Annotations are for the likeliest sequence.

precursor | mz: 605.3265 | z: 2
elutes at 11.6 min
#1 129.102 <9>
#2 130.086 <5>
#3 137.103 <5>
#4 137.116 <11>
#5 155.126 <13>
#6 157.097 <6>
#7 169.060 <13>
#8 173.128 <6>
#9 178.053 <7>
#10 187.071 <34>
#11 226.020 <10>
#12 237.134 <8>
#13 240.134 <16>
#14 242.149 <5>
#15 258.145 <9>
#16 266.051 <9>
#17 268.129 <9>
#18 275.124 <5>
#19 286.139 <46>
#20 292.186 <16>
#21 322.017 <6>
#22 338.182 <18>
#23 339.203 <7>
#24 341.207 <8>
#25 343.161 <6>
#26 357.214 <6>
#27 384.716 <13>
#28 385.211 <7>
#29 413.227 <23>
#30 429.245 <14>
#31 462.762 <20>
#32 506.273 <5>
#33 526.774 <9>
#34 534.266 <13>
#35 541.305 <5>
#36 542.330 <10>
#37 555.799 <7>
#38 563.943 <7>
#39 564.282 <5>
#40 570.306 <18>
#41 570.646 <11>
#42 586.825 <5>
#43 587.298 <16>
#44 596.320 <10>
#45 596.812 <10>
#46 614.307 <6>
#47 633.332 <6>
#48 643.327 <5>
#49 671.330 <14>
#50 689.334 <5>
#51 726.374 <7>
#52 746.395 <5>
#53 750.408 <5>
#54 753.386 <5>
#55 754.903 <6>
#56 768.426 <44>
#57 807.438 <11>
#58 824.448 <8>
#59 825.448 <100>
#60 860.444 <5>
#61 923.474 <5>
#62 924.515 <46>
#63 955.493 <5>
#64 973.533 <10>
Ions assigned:
y1+ +K(+8)	155.126
y2+ +H	292.186
y3+ +H	429.245
y4+ +L	542.330
y6+ +PE	768.426
y6++	384.716
y7+ +G	825.448
y7++	413.227
y8+ +V	924.515
y8++	462.762
b2+ +EG	187.071
b3+ +V	286.139
b4+ +V	385.211
y1-H2O+	137.116
y6-H2O+	750.408
y7-H2O+	807.438
b2-H2O+	169.060
b3-H2O+	268.129
a3+	258.145
a4+	357.214
precursor-H2O++	596.320
precursor-NH3++	596.812
GV-CO internal	129.102
GV internal	157.097
HH internal	275.124
PELHH internal	614.307
Assignment: EGVVGPELHHK(+8)
Confidence: 99%
Modified residues: a heavy SILAC label on K11
Error: -0.7 ppm
Intensity explained: 62%
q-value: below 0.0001
Source protein: Plectin (PLEC, Q15149)
Organism: Homo sapiens
Neutral mass: 1208.638 Da
Order not fixed by the main ion series: E1-G2, P6-E7

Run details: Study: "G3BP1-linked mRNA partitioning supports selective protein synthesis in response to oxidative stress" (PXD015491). The biological material was derived from Homo sapiens. Experimental condition: strain: PC-3; material: cells; extract: streptavidin pull-down of APEX-biotinylated proteins; silac mix: light empty-vector APEX control and heavy APEX-G3BP1. The protease here was trypsin. The instrument was Orbitrap Fusion Lumos, and the fragmentation method was HCD.